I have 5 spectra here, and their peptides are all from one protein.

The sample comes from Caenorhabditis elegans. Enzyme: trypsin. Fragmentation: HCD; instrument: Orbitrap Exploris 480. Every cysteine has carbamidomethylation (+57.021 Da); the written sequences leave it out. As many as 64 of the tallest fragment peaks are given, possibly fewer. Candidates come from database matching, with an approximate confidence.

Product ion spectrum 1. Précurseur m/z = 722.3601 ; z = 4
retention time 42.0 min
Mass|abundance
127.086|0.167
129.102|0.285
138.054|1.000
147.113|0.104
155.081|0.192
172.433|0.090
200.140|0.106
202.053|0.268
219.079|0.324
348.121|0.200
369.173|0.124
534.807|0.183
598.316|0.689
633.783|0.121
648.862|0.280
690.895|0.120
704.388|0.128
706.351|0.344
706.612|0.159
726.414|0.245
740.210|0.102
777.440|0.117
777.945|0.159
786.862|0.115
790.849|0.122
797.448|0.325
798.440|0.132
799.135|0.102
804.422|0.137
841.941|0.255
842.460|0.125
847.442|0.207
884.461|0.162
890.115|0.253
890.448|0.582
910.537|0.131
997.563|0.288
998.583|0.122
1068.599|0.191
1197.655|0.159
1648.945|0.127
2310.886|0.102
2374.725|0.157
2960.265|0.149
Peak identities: 147.11 y1 +K, 598.32 y5, 726.41 y6 +K, 797.45 y7 +A, 910.54 y8 +L, 997.56 y9 +S, 1068.60 y10 +A, 534.81 y10^2, 1197.66 y11 +E, 648.86 y12^2 +V, 777.44 y15^2 +GTV, 841.94 y16^2 +E, 890.12 y24^3, 219.08 b2 +AM(ox), 348.12 b3 +E, 129.10 y1-H2O, 155.08 b2-CH4SO, 786.86 b14-H2O^2, 200.14 internal-AK, 777.95 y15^2 13C, 890.45 y24^3 13C
Call: AM(ox)EEWNGKELEGTVVEASLAKPPQEK, 0.99

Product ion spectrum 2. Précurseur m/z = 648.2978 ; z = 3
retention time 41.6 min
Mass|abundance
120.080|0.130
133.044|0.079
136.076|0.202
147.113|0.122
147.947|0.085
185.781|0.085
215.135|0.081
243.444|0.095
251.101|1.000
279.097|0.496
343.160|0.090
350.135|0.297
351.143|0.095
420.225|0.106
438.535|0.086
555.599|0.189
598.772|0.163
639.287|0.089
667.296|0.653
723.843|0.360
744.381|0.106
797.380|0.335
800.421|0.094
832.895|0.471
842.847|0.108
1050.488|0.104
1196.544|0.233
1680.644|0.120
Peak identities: 147.11 y1 +K, 420.23 y3 +CL, 1196.54 y9, 598.77 y9^2, 667.30 y10^2 +H, 723.84 y11^2 +I, 797.38 y12^2 +F, 832.90 y13^2 +A, 555.60 y13^3, 279.10 b2 +DY, 350.14 b3 +A, 251.10 a2, 120.08 imm F, 133.04 imm C(cam), 136.08 imm Y
Call: DYAFIHFNERDDCLK, 0.99

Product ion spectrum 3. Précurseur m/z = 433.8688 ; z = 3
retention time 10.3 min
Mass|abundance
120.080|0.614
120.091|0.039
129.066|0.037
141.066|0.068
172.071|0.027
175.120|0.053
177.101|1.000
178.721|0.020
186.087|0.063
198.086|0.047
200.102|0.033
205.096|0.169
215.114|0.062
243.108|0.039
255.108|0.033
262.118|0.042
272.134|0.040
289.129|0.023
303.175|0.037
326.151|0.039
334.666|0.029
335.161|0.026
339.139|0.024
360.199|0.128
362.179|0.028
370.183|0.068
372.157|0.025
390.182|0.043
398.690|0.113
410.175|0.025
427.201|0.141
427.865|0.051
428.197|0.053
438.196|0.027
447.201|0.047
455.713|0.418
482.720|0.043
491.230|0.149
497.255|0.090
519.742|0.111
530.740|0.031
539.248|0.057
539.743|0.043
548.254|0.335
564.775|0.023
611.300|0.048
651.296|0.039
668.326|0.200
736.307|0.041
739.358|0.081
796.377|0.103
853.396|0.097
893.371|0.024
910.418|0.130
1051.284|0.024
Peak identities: 175.12 y1 +R, 303.18 y2 +Q, 360.20 y3 +G, 497.26 y4 +H, 611.30 y5 +N, 668.33 y6 +G, 334.67 y6^2, 739.36 y7 +A, 370.18 y7^2, 796.38 y8 +G, 398.69 y8^2, 853.40 y9 +G, 427.20 y9^2, 910.42 y10 +G, 455.71 y10^2, 491.23 y11^2 +A, 519.74 y12^2 +G, 548.25 y13^2 +G, 205.10 b2 +GF, 262.12 b3 +G, 390.18 b5 +GA, 447.20 b6 +G, 651.30 y6-NH3, 326.15 y6-NH3^2, 482.72 y11-NH3^2, 539.74 y13-NH3^2, 177.10 a2, 362.18 a5, 427.87 parent-H2O^3, 428.20 parent-NH3^3, 129.07 internal-GA, 172.07 internal-GN, 186.09 internal-GQ, 243.11 internal-AGN, 120.08 imm F
Call: GFGGAGGGAGNHGQR, 0.99

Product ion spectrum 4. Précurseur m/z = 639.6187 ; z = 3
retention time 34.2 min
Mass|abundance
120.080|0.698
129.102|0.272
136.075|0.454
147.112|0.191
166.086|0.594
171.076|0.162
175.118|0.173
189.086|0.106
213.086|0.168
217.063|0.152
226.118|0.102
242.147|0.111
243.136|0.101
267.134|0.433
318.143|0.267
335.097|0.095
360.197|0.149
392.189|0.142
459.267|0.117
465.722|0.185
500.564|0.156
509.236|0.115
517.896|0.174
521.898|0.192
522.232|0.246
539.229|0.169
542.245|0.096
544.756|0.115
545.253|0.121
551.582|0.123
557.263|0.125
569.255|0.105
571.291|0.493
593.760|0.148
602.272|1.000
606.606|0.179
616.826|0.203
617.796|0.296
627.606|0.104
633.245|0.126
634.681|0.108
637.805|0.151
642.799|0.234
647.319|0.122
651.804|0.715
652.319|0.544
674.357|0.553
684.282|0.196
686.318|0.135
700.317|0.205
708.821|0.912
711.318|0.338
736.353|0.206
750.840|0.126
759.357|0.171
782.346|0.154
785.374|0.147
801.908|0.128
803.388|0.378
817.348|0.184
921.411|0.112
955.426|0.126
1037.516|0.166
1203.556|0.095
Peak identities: 166.09 y1 +F, 267.13 y2 +T, 571.29 b5, 392.19 b7^2 +PD, 465.72 b8^2 +F, 509.24 b9^2 +S, 544.76 b10^2 +A, 1203.56 b11 +D, 602.27 b11^2, 651.80 b12^2 +V, 708.82 b13^2 +N, 782.35 b14^2 +M(ox), 593.76 b11-NH3^2, 642.80 b12-H2O^2, 700.32 b13-NH3^2, 817.35 b15-NH3^2, 171.08 internal-ST-H2O, 189.09 internal-ST, 213.09 internal-PD, 633.25 internal-PDFSAD, 120.08 imm F, 545.25 b10^2 13C
Call: RDNGKPDFSADVNM(ox)STF, 0.99

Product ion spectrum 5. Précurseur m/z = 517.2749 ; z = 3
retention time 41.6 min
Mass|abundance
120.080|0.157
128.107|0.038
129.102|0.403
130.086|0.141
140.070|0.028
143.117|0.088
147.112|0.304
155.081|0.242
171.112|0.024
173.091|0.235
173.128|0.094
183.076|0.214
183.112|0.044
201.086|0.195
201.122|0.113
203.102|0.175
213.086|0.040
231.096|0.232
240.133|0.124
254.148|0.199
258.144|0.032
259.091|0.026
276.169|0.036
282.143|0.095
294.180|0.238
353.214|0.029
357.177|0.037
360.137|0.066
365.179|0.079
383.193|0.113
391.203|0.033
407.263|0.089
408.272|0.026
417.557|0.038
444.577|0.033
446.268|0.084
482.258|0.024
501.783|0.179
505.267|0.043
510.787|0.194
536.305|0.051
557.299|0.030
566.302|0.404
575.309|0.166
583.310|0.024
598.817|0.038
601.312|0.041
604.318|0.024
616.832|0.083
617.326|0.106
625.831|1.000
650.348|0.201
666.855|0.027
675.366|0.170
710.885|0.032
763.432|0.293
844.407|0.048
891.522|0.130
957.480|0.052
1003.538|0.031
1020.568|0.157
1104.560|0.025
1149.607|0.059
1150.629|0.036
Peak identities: 147.11 y1 +K, 294.18 y2 +F, 407.26 y3 +L, 536.31 y4 +E, 650.35 y5 +N, 763.43 y6 +L, 891.52 y7 +K, 446.27 y7^2, 1020.57 y8 +E, 510.79 y8^2, 1149.61 y9 +E, 575.31 y9^2, 625.83 y10^2 +T, 417.56 y10^3, 675.37 y11^2 +V, 710.89 y12^2 +A, 201.09 b2 +EA, 129.10 y1-H2O, 130.09 y1-NH3, 276.17 y2-H2O, 1003.54 y8-NH3, 501.78 y8-H2O^2, 566.30 y9-H2O^2, 616.83 y10-H2O^2, 666.86 y11-NH3^2, 183.08 b2-H2O, 282.14 b3-H2O, 383.19 b4-H2O, 173.09 a2, 143.12 internal-AV-CO, 171.11 internal-AV, 173.13 internal-VT-CO, 183.11 internal-VT-H2O, 201.12 internal-VT, 203.10 internal-TE-CO, 213.09 internal-TE-H2O, 231.10 internal-TE, 240.13 internal-EK-H2O, 258.14 internal-EK, 259.09 internal-EE, 357.18 internal-LNE, 360.14 internal-TEE, 120.08 imm F
Call: EAVTEEKLNELFK, 0.99

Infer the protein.
RRM domain-containing protein (hrpr-1, Q9NLD1).

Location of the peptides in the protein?
EAVTEEKLNELFK (386-398), DYAFIHFNERDDCLK (411-425), AMEEWNGKELEGTVVEASLAKPPQEK (426-451), GFGGAGGGAGNHGQR (461-475), RDNGKPDFSADVNMSTF (595-611).

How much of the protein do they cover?
The coverage comes to 86 of 611 residues, or 14%.